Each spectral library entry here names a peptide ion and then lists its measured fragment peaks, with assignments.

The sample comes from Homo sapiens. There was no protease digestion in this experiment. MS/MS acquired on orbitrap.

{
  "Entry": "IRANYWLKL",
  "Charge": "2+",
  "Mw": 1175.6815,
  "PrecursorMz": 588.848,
  "x": [110.071,120.081,129.102,130.065,136.076,159.092,166.086,183.113,200.139,249.098,249.160,260.198,267.110,279.171,370.192,378.140,395.167,405.155,455.273,494.236,514.277,542.272,558.230,618.335,643.321,671.314,673.378,756.402,776.420,784.398,785.357,788.399,804.414,853.419,889.504,898.440,901.491,917.499,1064.548,1179.509],
  "relInt": [31,100,58,9,74,19,44,7,10,14,34,10,15,10,7,9,10,10,7,16,8,13,11,23,9,54,14,16,41,25,16,16,42,10,52,34,19,16,10,7],
  "assignment": ["","","","","Imm-Y","Imm-W","","","","","","y2","","","","","","","b4","","","","","b5","","","","","a6","","","","b6","","a7","","","b7","",""]
}
Confidence: 0.95